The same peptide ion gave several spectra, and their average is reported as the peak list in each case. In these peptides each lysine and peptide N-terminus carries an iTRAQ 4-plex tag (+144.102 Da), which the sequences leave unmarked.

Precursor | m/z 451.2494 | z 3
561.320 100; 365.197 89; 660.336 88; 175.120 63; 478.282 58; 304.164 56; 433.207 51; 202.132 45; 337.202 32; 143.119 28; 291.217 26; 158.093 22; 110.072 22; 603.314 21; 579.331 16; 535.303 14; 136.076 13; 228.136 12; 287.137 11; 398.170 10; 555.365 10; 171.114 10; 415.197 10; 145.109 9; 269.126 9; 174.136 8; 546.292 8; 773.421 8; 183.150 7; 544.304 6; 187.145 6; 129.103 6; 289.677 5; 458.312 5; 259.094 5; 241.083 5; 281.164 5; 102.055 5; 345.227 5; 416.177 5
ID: GYLTIGGIEER (confidence 0.99)
Modified residues: only the fixed ones | Chemical formula: C57[13C]3H98N15[15N]O19 | Calculated mass: 1350.7265 Da | Intensity explained: 85% | Order taken from the database: none
Identified fragments: 102.055 (immonium E), 136.076 (immonium Y), 143.119 (internal-IG-CO), 145.109 (intact tag), 158.093 (y1-NH3), 171.114 (internal-IG), 174.136 (a1), 175.120 (y1), 202.132 (b1), 228.136 (internal-IGG), 241.083 (internal-EE-H2O), 259.094 (internal-EE), 287.137 (y2-NH3), 304.164 (y2), 337.202 (a2), 365.197 (b2), 415.197 (y3-H2O), 416.177 (y3-NH3), 433.207 (y3), 478.282 (b3), 546.292 (y4), 561.320 (b4-H2O), 579.331 (b4), 603.314 (y5), 660.336 (y6), 773.421 (y7)

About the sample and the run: This sample is of Plasmodium falciparum origin. Fragmented by HCD.